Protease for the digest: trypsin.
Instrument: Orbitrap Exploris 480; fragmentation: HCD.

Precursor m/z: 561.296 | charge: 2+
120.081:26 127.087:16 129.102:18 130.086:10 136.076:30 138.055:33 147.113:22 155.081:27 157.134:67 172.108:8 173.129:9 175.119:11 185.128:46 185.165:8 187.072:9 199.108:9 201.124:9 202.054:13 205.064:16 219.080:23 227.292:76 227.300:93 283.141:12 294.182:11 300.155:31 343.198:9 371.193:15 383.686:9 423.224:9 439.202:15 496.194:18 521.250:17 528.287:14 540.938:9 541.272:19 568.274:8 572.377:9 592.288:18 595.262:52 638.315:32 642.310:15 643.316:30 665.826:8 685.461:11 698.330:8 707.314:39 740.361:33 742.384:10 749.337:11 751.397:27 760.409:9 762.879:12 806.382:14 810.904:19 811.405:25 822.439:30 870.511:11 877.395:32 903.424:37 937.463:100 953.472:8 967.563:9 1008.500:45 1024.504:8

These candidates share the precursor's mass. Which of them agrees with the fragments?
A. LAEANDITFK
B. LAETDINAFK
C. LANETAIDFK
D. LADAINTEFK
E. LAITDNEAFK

D
b and y ions matched: 5 for A, 5 for B, 5 for C, 11 for D and 5 for E.

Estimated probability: 0.99
Peak labels: 120.08 immonium F | 129.10 y1-18 | 130.09 y1-17 | 147.11 y1 | 157.13 a2 | 185.13 b2 | 294.18 y2 | 300.16 b3 | 343.20 a4 | 371.19 b4 | 423.22 y3 | 638.32 y5 | 751.40 y6 | 822.44 y7 | 937.46 y8 | 1008.50 y9